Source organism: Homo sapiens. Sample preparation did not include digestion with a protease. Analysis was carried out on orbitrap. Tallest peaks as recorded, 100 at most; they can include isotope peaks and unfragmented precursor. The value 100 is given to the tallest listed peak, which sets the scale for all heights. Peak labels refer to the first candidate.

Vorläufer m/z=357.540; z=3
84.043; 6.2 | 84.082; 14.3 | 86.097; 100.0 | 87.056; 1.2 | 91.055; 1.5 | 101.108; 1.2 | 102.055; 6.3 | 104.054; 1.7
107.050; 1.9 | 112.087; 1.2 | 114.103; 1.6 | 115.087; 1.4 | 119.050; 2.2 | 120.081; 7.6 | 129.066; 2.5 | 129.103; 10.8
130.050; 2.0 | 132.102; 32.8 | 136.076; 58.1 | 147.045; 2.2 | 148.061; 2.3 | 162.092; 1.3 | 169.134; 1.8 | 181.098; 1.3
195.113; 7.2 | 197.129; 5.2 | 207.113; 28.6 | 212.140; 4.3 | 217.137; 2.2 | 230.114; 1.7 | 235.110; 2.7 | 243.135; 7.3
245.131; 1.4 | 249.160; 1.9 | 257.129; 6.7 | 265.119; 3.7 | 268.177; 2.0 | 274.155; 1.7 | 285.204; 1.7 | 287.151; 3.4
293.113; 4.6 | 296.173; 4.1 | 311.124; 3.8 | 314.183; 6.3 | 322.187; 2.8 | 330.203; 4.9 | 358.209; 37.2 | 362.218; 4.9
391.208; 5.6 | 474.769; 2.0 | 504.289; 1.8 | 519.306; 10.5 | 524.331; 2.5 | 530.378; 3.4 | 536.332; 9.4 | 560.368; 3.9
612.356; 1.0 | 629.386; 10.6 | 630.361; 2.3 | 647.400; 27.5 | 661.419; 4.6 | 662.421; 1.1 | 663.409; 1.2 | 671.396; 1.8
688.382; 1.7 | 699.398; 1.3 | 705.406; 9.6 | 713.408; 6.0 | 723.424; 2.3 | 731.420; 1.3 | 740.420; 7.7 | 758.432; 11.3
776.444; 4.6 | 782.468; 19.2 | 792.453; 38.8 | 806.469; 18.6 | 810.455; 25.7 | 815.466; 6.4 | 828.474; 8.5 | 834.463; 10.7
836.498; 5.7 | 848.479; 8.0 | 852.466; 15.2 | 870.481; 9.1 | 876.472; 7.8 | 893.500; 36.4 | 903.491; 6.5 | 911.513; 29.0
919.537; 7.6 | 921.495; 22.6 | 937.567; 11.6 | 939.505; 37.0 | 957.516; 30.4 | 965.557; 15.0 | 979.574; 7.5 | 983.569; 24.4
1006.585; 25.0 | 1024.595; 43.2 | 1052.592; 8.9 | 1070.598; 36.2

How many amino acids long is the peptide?
8 residues in total.

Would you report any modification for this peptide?
The answer is no.

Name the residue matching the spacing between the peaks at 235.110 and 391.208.
Gap of 156.098 observed, consistent with residue mass 156.101 for arginine (R).

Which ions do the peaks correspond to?
- 84.082: immonium K-NH3
- 86.097: immonium L/I
- 101.108: immonium K
- 102.055: immonium E
- 112.087: immonium R-NH3
- 120.081: immonium F
- 132.102: y1
- 136.076: immonium Y
- 207.113: a2
- 235.110: b2
- 243.135: y2-H2O
- 265.119: internal YE-CO
- 285.204: internal RK
- 293.113: internal YE
- 391.208: b3
- 519.306: b4
- 560.368: internal FRKK
- 629.386: b5-H2O
- 647.400: b5
- 782.468: a6
- 792.453: b6-H2O
- 810.455: b6
- 836.498: y6
- 911.513: a7
- 921.495: b7-H2O
- 939.505: b7
- 965.557: y7-H2O
- 983.569: y7
- 1070.598: p

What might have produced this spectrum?
SFRKKYEL - high, 99%

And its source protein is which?
Phosphatidylethanolamine-binding protein 1 (PEBP1, P30086), residues 153 to 160.

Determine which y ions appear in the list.
y1, y6 and y7.

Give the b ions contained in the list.
b2, b3, b4, b5, b6 and b7.